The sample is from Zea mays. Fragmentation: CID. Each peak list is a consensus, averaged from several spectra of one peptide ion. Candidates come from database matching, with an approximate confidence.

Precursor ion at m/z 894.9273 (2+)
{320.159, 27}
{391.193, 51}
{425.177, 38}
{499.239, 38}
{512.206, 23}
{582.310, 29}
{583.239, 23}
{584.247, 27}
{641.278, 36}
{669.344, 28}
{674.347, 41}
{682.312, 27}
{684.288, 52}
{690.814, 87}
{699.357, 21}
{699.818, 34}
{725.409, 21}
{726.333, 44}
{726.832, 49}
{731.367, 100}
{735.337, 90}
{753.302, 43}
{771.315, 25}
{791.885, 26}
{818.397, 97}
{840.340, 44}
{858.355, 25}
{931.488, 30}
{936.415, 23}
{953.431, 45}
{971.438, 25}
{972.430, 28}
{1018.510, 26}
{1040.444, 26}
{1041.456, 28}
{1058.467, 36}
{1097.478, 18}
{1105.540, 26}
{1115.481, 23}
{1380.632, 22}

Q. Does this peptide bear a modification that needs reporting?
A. The answer is no.

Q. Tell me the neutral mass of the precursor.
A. 1787.840 Da = 2 × (m/z − 1.00728).

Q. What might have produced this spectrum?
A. FYNSATSSLSGPSVALGM
Chance of being right: 0.99
Could also be: none

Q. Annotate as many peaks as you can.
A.
731.367	y(8)
818.397	y(9)
684.288	b(6)
391.193	y(4)
953.431	b(9)-H2O
840.340	b(8)-H2O
753.302	b(7)-H2O
674.347	y(7)
425.177	b(3)
1058.467	b(10)
931.488	y(10)
1041.456	b(10)-NH3
972.430	b(9) 13C
320.159	y(3)
1105.540	y(12)
1040.444	b(10)-H2O
1018.510	y(11)
971.438	b(9)
771.315	b(7)
858.355	b(8)
512.206	b(4)
583.239	b(5)
1115.481	b(11)
1380.632	b(14)-H2O
1097.478	b(11)-H2O

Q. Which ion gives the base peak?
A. At m/z 731.367 the ion is y(8), which denotes the last 8 residues (GPSVALGM), charge 1+.